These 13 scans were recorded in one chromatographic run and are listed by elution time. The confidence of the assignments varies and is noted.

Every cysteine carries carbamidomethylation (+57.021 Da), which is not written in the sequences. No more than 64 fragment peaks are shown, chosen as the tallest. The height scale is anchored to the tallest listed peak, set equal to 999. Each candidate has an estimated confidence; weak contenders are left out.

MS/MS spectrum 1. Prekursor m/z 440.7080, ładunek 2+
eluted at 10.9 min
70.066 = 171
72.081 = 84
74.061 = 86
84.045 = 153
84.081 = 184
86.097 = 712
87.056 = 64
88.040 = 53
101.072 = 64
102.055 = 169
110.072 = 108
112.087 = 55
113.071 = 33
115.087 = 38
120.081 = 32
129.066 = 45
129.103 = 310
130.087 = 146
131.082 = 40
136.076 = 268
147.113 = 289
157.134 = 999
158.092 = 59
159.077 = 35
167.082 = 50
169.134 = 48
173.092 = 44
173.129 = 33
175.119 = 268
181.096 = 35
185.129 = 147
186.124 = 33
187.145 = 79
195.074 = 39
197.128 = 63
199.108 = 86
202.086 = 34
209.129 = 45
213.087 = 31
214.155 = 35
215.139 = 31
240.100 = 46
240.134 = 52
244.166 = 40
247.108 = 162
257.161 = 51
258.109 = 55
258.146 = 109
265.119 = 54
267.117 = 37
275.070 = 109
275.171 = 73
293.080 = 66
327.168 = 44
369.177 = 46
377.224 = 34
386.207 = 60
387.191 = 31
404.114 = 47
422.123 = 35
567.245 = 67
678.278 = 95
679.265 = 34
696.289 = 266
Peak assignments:
y(1) 147.113
y(2) 275.171
y(4) 567.245
y(5) 696.289
b(2) 185.129
y(1)-H2O 129.103
y(1)-NH3 130.087
y(2)-H2O 257.161
y(2)-NH3 258.146
y(3)-H2O 386.207
y(3)-NH3 387.191
y(5)-H2O 678.278
y(5)-NH3 679.265
a(2) 157.134
internal EQ-H2O 240.100
internal EQ 258.109
internal EM[+31.9898]-H2O 275.070
internal EM[+31.9898] 293.080
internal EM[+31.9898]E-H2O 404.114
internal EM[+31.9898]E 422.123
Imm-E-H2O 84.045
Imm-K-NH3 84.081
Imm-L/I 86.097
Imm-Q 101.072
Imm-E 102.055
Ranked matches:
1. AIEM[+31.9898]EQK	90%
Theoretical neutral mass: 879.4008 Da; Explained intensity: 62%; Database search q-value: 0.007

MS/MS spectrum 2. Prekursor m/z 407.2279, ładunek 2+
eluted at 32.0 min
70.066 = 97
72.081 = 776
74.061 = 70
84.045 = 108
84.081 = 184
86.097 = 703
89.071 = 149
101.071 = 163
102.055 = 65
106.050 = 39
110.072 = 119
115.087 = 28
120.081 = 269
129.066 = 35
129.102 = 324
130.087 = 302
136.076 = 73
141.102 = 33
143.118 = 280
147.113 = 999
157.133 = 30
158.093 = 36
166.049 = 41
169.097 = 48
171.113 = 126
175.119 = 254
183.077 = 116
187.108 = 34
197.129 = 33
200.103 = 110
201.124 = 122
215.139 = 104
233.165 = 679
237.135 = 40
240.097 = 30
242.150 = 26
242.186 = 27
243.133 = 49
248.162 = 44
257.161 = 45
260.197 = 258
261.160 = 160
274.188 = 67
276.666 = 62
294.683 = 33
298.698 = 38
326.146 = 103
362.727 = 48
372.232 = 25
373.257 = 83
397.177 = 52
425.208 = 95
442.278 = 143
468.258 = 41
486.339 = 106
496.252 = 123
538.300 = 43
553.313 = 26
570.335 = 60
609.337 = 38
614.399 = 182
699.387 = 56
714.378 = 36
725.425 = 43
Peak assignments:
y(1) 106.050
y(7) 714.378
b(2) 171.113
b(5) 496.252
y(2)-H2O 201.124
y(5)-H2O 538.300
a(2) 143.118
a(5) 468.258
internal STH 326.146
Imm-V 72.081
Imm-T 74.061
Imm-L/I 86.097
Imm-H 110.072
Ranked matches:
1. VASTHVLS	35%
2. something unlisted	65%

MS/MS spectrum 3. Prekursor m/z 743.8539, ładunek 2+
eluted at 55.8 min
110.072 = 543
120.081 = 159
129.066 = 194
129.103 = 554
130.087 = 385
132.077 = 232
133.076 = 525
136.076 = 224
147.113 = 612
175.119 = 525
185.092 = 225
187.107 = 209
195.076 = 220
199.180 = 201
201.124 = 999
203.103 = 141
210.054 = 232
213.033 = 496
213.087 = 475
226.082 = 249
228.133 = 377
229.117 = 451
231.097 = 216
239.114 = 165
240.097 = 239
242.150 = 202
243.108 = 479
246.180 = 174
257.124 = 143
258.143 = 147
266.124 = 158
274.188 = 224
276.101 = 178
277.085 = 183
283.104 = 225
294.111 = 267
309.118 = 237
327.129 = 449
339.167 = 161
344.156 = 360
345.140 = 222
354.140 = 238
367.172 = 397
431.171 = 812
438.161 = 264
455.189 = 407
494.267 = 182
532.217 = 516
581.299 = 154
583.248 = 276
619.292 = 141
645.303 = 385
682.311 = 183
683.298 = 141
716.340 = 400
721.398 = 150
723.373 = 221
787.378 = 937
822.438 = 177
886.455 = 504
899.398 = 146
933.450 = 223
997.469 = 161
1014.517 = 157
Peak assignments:
y(2) 294.111
y(3) 431.171
y(4) 532.217
y(5) 645.303
y(6) 716.340
y(7) 787.378
y(8) 886.455
y(9) 1014.517
b(2) 231.097
b(3) 345.140
y(2)-H2O 276.101
y(2)-NH3 277.085
y(3)-CH4SO 367.172
y(9)-NH3 997.469
b(2)-H2O 213.087
b(3)-H2O 327.129
b(4)-H2O 455.189
b(5)-H2O 583.248
b(6)-H2O 682.311
b(6)-NH3 683.298
a(2) 203.103
internal VAA 242.150
internal TNQ 344.156
Imm-H 110.072
Ranked matches:
1. ETNQQVAALTHQM[+15.9949]	99%
Theoretical neutral mass: 1485.6882 Da; Explained intensity: 43%; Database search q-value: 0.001; Termini: one end was not made by the enzyme

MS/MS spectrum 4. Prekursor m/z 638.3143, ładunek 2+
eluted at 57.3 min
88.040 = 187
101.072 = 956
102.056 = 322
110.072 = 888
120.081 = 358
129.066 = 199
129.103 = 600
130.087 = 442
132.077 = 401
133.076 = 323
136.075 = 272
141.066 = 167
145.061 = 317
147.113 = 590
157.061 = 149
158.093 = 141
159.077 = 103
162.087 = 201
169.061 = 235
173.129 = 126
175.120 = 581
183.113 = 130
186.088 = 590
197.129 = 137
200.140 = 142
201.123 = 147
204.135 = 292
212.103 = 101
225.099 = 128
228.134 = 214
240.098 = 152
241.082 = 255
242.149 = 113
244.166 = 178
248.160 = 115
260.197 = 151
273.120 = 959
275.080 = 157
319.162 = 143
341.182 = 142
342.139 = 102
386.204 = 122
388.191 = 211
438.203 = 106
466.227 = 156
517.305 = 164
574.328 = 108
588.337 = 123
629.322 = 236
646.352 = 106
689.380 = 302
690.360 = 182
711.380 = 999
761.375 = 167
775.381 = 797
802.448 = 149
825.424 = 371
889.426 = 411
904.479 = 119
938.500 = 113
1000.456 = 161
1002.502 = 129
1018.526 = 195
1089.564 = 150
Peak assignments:
y(1) 175.120
y(6) 775.381
y(6)++ 388.191
y(7) 889.426
y(8) 1002.502
b(2) 145.061
b(3) 273.120
b(4) 386.204
y(1)-NH3 158.093
y(6)-CH4SO 711.380
y(7)-CH4SO 825.424
Imm-Q 101.072
Imm-E 102.056
Ranked matches:
1. SGQLNPENM[+15.9949]LR with an M+1 precursor	85%
2. SGQLNP[+15.9949]ENMLR with an M+1 precursor	10%
Theoretical neutral mass: 1273.6085 Da; Explained intensity: 36%; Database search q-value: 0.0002

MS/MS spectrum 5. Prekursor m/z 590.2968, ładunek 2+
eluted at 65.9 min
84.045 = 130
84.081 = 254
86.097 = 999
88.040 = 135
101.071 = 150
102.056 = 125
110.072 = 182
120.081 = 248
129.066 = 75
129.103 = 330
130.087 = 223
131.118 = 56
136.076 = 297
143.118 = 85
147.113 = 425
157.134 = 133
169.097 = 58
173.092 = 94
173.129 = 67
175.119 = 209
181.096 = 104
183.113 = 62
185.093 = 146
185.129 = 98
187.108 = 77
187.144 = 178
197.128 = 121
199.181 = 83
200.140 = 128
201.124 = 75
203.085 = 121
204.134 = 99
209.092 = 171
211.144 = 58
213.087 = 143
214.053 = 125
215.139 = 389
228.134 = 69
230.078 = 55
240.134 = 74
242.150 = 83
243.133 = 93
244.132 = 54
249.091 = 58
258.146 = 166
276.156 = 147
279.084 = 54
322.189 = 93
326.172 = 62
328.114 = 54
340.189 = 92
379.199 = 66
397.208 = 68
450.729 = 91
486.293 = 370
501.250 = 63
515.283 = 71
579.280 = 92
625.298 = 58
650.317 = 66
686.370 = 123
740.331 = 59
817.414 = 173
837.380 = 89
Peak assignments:
y(1) 147.113
y(2) 276.156
y(4) 486.293
y(6) 686.370
y(7) 817.414
b(2) 215.139
y(1)-H2O 129.103
y(1)-NH3 130.087
y(2)-H2O 258.146
b(2)-H2O 197.128
a(2) 187.144
internal EPL 340.189
Imm-E-H2O 84.045
Imm-K-NH3 84.081
Imm-L/I 86.097
Imm-E 102.056
Ranked matches:
1. ITM[+15.9949]MAEPLEK with an M+1 precursor	90%
2. ITMM[+15.9949]AEPLEK with an M+1 precursor	5%
Theoretical neutral mass: 1177.5723 Da; Explained intensity: 47%; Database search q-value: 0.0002

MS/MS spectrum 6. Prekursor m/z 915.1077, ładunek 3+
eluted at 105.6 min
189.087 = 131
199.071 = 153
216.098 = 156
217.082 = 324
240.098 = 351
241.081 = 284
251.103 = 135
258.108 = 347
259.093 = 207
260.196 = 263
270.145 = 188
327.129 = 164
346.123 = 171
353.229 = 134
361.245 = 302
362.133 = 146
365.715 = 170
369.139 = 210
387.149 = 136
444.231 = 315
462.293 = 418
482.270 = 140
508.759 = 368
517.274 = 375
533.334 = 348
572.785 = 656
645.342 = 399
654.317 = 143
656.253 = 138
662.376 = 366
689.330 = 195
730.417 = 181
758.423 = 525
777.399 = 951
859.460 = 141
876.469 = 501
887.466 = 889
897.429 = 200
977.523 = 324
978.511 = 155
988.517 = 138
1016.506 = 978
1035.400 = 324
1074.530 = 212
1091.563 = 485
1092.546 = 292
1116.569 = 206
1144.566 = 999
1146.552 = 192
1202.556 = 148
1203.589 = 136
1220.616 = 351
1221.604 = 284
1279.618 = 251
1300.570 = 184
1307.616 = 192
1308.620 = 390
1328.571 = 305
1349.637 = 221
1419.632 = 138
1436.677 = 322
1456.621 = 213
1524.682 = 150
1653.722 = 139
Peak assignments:
y(2) 260.196
y(3) 361.245
y(4) 462.293
y(5) 533.334
y(6) 662.376
y(7) 777.399
y(8) 876.469
y(9) 977.523
y(10) 1091.563
y(11) 1220.616
y(12) 1349.637
y(13) 1436.677
b(3) 353.229
b(4) 482.270
b(5) 645.342
b(6) 758.423
b(7) 887.466
b(7)++ 444.231
b(8) 1016.506
b(8)++ 508.759
b(9) 1144.566
b(9)++ 572.785
b(10) 1307.616
b(10)++ 654.317
y(10)-NH3 1074.530
y(11)-NH3 1203.589
y(13)-NH3 1419.632
b(11)-NH3++ 689.330
a(8) 988.517
a(9) 1116.569
internal SE-CO 189.087
internal SE-H2O 199.071
internal NT 216.098
internal SE 217.082
internal EQ-H2O 240.098
internal EE-H2O 241.081
internal YS 251.103
internal EQ 258.108
internal EE 259.093
internal SEE 346.123
internal EEQ-H2O 369.139
internal EEQ 387.149
Ranked matches:
1. PVREYLEEQYSEENTVDEATTLK	99%
Theoretical neutral mass: 2742.2872 Da; Explained intensity: 75%; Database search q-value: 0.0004

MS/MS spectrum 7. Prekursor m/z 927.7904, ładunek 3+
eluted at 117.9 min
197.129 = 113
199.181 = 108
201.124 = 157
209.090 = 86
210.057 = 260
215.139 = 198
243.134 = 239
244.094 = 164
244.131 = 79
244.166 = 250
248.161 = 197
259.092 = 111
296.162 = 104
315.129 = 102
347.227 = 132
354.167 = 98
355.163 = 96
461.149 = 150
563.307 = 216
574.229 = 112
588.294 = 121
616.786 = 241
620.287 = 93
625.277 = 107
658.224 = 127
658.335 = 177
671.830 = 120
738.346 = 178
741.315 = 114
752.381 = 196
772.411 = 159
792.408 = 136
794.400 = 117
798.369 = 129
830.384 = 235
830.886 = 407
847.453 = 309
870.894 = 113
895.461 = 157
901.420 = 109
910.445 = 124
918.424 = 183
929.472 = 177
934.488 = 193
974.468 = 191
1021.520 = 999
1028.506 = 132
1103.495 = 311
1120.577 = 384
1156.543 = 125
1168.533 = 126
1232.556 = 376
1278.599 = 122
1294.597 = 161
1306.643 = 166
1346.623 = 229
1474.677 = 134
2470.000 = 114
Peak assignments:
y(2) 248.161
y(3) 347.227
y(5) 563.307
y(8) 847.453
y(9) 934.488
y(10) 1021.520
y(11) 1120.577
b(6) 772.411
b(8) 974.468
b(9) 1103.495
b(10) 1232.556
b(10)++ 616.786
b(12) 1474.677
b(14)++ 830.384
internal ENA 315.129
internal SDEE 461.149
b(14)++ 13C 830.886
Ranked matches:
1. IRNM[+15.9949]QLSDEEIENAVSSGNLSEVTK with an M+2 precursor	99%
Theoretical neutral mass: 2778.3342 Da; Explained intensity: 45%; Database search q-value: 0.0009

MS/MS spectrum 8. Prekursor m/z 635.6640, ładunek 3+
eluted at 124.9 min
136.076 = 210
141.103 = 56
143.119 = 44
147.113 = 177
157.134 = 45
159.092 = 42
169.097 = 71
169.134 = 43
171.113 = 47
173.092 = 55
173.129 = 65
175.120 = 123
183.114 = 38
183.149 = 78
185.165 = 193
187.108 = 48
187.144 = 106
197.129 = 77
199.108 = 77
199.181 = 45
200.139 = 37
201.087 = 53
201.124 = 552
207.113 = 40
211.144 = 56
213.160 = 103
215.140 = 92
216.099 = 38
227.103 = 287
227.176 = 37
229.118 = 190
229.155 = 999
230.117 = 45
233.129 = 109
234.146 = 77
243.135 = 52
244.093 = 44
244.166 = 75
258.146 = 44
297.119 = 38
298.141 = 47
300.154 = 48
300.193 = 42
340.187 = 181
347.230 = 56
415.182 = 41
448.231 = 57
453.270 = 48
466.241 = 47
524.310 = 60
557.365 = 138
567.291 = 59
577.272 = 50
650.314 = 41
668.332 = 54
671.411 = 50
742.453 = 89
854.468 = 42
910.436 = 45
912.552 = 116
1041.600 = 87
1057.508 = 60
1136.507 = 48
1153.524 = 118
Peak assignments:
y(2) 229.155
y(3) 300.193
b(5) 466.241
b(6) 567.291
b(7) 668.332
b(9) 910.436
b(11) 1153.524
b(11)++ 577.272
y(2)-H2O 211.144
b(5)-H2O 448.231
b(11)-NH3 1136.507
internal PEL 340.187
internal PELL 453.270
internal PELLA 524.310
Ranked matches:
1. GAHTVTTQNNEPELLAPL	90%
Theoretical neutral mass: 1903.9640 Da; Explained intensity: 30%; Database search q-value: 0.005; Termini: one end was not made by the enzyme

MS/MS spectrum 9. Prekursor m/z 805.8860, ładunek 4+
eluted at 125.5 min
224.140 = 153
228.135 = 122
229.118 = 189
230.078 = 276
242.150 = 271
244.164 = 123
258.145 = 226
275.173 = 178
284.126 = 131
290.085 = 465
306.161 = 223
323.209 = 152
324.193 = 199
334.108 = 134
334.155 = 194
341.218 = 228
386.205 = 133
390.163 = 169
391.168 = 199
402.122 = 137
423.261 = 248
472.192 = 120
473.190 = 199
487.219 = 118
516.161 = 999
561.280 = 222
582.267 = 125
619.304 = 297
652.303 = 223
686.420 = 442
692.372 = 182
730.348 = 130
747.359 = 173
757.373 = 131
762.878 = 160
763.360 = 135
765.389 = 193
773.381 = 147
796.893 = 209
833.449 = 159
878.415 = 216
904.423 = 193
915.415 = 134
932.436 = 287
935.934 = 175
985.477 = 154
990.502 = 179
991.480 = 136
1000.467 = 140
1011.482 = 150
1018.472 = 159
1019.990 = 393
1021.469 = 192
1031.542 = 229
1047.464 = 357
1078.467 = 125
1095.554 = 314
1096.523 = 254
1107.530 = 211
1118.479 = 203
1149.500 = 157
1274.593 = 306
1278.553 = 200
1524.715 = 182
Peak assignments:
y(2) 275.173
y(5) 619.304
y(6) 747.359
y(8) 932.436
y(9) 1047.464
y(11) 1274.593
y(13) 1524.715
y(13)++ 762.878
y(17)++ 991.480
y(18)++ 1019.990
y(23)+++ 878.415
b(2) 242.150
b(3) 341.218
b(7) 773.381
b(8) 904.423
b(9) 1018.472
y(2)-NH3 258.145
y(3)-H2O 386.205
y(6)-NH3 730.348
y(8)-NH3 915.415
y(18)-NH3++ 1011.482
b(2)-H2O 224.140
b(3)-H2O 323.209
b(3)-NH3 324.193
b(4)-NH3 423.261
b(9)-H2O 1000.467
b(18)-H2O++ 1021.469
internal IN 228.135
internal IN[+0.9840] 229.118
internal M[+15.9949]GE 334.108
Ranked matches:
1. QLVVM[+15.9949]GEMNYGENTIHININ[+0.9840]GQQSQEQK with an M+1 precursor	90%
Theoretical neutral mass: 3218.4972 Da; Explained intensity: 44%

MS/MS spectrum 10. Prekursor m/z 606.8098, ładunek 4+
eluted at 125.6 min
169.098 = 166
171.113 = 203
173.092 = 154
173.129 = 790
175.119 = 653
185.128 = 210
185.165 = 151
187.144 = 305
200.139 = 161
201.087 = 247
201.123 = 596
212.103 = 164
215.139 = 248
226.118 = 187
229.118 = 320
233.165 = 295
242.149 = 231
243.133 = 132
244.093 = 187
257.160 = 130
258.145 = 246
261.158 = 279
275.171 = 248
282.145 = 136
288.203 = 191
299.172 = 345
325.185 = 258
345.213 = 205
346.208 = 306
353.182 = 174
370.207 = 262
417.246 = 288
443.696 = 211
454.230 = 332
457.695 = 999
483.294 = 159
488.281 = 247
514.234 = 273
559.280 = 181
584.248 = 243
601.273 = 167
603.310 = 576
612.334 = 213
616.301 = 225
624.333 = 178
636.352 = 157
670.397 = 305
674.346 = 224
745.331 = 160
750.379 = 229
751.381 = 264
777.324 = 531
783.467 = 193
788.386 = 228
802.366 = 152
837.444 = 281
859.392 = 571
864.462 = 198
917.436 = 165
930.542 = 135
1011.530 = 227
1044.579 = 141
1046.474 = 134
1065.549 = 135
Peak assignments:
y(2) 275.171
y(3) 346.208
y(4) 417.246
y(5) 488.281
y(6) 603.310
y(7) 674.346
y(8) 788.386
y(9) 917.436
y(10) 1046.474
b(2) 185.128
b(3) 299.172
b(4) 370.207
b(5) 483.294
b(6) 612.334
b(9) 837.444
b(11) 1065.549
y(2)-H2O 257.160
y(2)-NH3 258.145
b(3)-NH3 282.145
b(4)-NH3 353.182
internal PGA 226.118
internal VAA 242.149
internal PGAV 325.185
internal PGAVE 454.230
Ranked matches:
1. LANALEPGAVEVAAAEENADAAAQK with an M+1 precursor	99%
Theoretical neutral mass: 2422.1976 Da; Explained intensity: 34%; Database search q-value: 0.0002

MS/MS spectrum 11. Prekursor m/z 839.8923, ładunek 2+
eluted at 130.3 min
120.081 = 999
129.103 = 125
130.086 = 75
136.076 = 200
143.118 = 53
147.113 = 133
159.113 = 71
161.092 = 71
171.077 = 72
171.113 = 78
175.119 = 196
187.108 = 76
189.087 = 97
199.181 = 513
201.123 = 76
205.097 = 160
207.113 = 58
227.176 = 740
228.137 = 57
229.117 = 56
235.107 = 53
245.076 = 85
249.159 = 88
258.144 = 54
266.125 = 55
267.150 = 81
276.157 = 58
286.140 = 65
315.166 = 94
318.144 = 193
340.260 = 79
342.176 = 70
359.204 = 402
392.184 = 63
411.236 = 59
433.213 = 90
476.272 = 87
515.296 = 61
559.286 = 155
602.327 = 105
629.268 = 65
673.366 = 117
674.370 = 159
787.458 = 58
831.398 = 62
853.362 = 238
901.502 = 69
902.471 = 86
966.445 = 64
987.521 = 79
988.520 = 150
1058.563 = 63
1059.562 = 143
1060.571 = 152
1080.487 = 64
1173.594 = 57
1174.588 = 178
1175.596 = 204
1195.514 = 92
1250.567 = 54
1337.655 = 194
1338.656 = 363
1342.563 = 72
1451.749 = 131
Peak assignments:
y(4) 411.236
y(8) 831.398
b(2) 205.097
b(4) 433.213
Imm-F 120.081
Ranked matches:
1. FGLDENTADFTGHALA	65%
2. something unlisted	35%

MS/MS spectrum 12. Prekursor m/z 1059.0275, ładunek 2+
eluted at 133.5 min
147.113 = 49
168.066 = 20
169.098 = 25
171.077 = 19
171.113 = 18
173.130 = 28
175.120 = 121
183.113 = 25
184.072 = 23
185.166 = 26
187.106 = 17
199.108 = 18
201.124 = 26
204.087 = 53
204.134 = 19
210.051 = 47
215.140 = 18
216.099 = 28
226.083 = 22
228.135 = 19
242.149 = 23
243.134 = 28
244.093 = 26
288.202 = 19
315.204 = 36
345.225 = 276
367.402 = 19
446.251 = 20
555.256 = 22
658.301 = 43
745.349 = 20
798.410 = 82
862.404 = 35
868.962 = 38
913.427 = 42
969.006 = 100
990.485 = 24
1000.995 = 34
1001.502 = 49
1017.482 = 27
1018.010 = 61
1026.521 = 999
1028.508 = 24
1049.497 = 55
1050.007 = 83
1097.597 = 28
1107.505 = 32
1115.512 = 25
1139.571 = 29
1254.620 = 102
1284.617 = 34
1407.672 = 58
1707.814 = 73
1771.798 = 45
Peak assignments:
y(1) 175.120
y(2) 288.202
y(3) 345.225
y(8) 862.404
y(18)++ 1000.995
b(7) 798.410
b(8) 913.427
b(11) 1254.620
b(16) 1771.798
y(18)-CH4SO++ 969.006
b(16)-CH4SO 1707.814
precursor-CH4SO++ 1026.521
precursor-H2O++ 1049.497
precursor-NH3++ 1050.007
y(18)++ 13C 1001.502
Ranked matches:
1. DAENLVRDVIEPM[+15.9949]ASDGLR with an M+1 precursor	80%
2. DAENLVRDVIEP[+15.9949]MASDGLR with an M+1 precursor	5%
3. something unlisted	15%

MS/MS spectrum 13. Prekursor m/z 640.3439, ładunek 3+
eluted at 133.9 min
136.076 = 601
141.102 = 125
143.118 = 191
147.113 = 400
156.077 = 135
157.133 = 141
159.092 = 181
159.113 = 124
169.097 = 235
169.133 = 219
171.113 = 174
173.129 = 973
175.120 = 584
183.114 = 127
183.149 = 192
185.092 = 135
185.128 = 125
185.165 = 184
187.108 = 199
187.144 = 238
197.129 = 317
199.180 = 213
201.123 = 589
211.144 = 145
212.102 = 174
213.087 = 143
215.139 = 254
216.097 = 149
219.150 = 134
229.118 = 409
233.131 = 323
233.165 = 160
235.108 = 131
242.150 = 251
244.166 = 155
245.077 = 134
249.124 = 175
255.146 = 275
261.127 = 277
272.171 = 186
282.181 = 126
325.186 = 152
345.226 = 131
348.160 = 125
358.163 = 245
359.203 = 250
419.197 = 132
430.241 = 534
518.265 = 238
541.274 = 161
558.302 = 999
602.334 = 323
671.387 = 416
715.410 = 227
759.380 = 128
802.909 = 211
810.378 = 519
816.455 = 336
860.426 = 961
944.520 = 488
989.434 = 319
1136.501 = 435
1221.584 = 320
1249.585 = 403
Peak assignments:
y(1) 175.120
y(3) 345.226
y(6) 715.410
y(7) 816.455
y(8) 944.520
b(2) 261.127
b(3) 348.160
b(4) 419.197
b(5) 518.265
b(2)-CH4SO 197.129
a(2) 233.131
Ranked matches:
1. M[+15.9949]LSAVSQQIQTIQEAVR with an M+1 precursor	99%
Theoretical neutral mass: 1916.9990 Da; Explained intensity: 18%; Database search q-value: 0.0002

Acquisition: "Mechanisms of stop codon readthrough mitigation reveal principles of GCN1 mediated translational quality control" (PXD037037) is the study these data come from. Species listed for the study: Caenorhabditis elegans and Homo sapiens. Digestion of the proteins employed trypsin. These are HCD spectra acquired on Q Exactive HF.